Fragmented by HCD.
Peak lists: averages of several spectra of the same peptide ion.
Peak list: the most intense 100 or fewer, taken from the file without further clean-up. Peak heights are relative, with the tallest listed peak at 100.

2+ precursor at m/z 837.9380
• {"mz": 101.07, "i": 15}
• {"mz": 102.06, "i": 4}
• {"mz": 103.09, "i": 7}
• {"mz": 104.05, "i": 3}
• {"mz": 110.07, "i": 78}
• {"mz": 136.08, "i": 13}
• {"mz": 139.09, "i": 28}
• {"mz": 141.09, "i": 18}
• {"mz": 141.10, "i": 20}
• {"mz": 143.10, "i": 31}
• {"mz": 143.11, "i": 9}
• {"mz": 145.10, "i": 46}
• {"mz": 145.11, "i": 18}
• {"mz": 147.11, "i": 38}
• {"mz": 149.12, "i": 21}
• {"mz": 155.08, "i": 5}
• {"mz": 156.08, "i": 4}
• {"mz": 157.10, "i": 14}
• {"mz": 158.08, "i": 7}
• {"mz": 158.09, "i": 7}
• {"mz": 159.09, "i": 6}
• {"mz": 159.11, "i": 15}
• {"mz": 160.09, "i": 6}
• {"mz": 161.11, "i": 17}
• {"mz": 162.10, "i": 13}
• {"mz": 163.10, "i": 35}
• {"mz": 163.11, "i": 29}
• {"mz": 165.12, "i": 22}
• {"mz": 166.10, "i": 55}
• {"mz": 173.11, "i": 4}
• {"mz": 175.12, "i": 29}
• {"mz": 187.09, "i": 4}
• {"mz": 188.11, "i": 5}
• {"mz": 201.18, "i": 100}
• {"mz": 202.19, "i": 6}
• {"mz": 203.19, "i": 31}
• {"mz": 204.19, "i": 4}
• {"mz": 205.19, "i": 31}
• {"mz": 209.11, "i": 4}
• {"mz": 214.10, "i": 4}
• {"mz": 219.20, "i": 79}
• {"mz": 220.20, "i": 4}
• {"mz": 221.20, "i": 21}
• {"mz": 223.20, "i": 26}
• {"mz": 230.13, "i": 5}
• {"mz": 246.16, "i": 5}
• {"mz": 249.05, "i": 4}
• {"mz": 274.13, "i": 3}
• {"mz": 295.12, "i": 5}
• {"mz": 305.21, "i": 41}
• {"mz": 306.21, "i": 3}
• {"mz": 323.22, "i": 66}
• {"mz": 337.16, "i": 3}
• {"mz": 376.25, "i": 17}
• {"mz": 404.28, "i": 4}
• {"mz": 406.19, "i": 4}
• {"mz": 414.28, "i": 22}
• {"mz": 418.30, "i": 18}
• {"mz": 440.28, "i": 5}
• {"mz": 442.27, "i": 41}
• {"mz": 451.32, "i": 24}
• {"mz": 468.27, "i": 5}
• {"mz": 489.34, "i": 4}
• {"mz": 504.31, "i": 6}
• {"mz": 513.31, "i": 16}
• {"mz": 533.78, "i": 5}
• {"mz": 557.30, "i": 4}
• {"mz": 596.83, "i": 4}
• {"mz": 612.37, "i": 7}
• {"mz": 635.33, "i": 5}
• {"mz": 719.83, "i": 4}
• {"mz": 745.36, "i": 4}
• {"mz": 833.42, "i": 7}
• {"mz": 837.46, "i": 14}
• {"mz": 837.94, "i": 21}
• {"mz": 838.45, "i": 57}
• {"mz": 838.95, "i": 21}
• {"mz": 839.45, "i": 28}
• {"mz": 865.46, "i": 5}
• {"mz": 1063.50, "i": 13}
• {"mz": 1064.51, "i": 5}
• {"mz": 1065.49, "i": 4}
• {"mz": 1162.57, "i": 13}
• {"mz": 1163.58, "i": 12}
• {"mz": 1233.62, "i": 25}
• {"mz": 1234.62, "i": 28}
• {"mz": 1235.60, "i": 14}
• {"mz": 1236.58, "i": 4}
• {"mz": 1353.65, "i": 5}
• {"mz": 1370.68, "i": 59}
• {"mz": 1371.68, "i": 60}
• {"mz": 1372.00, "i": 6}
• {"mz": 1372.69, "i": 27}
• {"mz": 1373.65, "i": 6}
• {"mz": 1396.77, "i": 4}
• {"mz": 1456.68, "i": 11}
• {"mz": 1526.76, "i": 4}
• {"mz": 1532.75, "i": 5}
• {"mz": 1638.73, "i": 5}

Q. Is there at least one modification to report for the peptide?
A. Yes. The peptide carries the following: an iTRAQ 8-plex tag on the N-terminus and carbamidomethylation on C9.

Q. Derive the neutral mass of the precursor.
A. In daltons, 1673.861, from (m/z − 1.00728) × 2.

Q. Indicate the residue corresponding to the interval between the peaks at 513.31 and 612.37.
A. Gap: 99.06 | Match: valine (V) | Residue mass: 99.07

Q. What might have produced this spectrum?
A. (+304.21)-HAVTEQWLC(+57.02)AR (confidence 99%)

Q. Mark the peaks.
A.
101.07,imm Q
102.06,imm E
110.07,imm H
158.09,y1-NH3
159.09,imm W
175.12,y1
246.16,y2
305.21,tag ion
306.21,tag ion+i
406.19,y3
414.28,a1
442.27,b1
513.31,b2
612.37,b3
635.33,b8^2
833.42,y6
837.94,precursor^2
1063.50,y8
1064.51,y8+i
1162.57,y9
1163.58,y9+i
1233.62,y10
1234.62,y10+i
1235.60,y10+2i

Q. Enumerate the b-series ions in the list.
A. b1, b2, b3 and b8.

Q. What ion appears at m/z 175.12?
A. You are looking at y1 at m/z 175.12, which corresponds to the last residue (R), charge 1+.

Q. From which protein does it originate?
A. tRNA pseudouridine synthase D (truD, Q57261), residues 82 to 92.

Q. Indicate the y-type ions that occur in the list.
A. y1, y2, y3, y6, y8, y9 and y10.